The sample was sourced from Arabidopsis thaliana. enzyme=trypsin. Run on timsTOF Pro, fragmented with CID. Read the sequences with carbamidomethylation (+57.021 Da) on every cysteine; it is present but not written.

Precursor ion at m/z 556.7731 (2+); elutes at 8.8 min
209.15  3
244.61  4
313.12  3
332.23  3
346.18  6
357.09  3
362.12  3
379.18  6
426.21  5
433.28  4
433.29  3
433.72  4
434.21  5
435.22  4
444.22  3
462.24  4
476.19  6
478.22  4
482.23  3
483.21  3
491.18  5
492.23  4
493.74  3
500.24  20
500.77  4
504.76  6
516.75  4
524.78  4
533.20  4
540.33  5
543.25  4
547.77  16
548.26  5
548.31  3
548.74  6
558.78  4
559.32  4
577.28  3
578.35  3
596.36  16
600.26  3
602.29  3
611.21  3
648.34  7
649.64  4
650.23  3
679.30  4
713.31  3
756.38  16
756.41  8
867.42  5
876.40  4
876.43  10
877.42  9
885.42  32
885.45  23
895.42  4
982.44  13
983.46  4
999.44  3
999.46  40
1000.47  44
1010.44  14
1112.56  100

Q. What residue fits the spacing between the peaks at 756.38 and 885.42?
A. The gap comes to 129.04. The residue that fits is glutamate (E), residue mass 129.04.

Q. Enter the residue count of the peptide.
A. The peptide has 9 residues.

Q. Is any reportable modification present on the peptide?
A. None to report.

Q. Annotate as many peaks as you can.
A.
332.23  y3
433.28  y4
434.21  y7-H2O 2+
500.24  y8 2+
547.77  precursor-H2O 2+
548.26  precursor-NH3 2+
756.38  y6
867.42  y7-H2O
885.42  y7
982.44  y8-NH3
999.46  y8
1000.47  y8 isotope
1112.56  precursor

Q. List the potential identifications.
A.
#1 INECYTGKK | 0.99

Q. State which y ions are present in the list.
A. y3, y4, y6, y7 and y8.

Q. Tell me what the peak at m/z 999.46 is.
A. That peak, m/z 999.46, is y8: the last 8 residues (NECYTGKK), charge 1+.

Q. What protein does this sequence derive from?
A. Carotenoid 9,10(9',10')-cleavage dioxygenase 1 (CCD1, O65572), residues 404 to 412 (shared; other genes: 2).

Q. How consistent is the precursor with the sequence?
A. Calc. m/z 556.7739, error -1.4 ppm.